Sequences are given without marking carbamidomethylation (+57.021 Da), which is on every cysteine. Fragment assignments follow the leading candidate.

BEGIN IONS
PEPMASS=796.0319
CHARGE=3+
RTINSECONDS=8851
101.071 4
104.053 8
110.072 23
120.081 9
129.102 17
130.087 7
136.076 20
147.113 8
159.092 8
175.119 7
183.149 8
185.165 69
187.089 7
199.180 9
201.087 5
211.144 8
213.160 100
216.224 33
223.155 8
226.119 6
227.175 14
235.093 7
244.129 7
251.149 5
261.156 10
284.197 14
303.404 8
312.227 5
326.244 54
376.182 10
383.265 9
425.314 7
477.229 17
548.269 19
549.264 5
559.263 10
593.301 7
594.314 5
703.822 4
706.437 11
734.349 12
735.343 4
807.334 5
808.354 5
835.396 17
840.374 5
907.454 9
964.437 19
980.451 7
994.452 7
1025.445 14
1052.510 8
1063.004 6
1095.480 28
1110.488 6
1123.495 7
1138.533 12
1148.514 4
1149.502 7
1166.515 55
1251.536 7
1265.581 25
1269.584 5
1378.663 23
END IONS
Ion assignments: 175.119 y1 +R, 840.374 y7, 1025.445 y9 +NA, 1138.533 y10 +L, 1269.584 y11 +M, 703.822 y12^2 +H, 980.451 b8, 559.263 b9^2 +H, 235.093 a2, 104.053 immonium M, 110.072 immonium H, 120.081 immonium F
Interpretation: MMDKVEFVHMLNATMCATTR [fairly confident]
Modified residues: only the fixed ones | Molecular formula: C99H164N28O30S5 | Cleavages seen: 6 of 19 | Protein's organism: Homo sapiens | Precursor neutral mass: 2385.074 Da
Apparently also in the isolation window: IVLVAMETWATDNK [z=2] - 147.113 y1, 213.160 b2, 261.156 y2, 326.244 b3, 376.182 y3, 425.314 b4, 477.229 y4, 548.269 y5, 734.349 y6, 835.396 y7, 964.437 y8, 1095.480 y9, 1166.515 y10, 1265.581 y11, 1378.663 y12

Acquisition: Species: Homo sapiens. Sample conditions: material: brain tissue; clinical group: idiopathic Parkinson's disease. Protein digestion was performed with trypsin. These are HCD spectra acquired on Q Exactive HF.